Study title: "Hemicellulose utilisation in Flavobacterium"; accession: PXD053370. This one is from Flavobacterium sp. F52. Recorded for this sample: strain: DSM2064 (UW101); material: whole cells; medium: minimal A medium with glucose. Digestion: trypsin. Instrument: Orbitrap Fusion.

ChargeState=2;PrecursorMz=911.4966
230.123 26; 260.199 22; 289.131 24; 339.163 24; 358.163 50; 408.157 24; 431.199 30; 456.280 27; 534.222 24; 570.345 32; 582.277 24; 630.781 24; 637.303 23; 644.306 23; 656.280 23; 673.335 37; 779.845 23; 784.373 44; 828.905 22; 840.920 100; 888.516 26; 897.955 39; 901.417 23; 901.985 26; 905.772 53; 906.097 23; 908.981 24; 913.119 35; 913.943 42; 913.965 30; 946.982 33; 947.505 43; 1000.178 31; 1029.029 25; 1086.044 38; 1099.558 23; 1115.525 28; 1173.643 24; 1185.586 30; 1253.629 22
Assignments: y12 at 1253.629, b4 at 456.280
Best match: KLDVLSGLNVAFGGEFR (confidence 60%); something else (confidence 40%)
Neutral mass: 1820.979 Da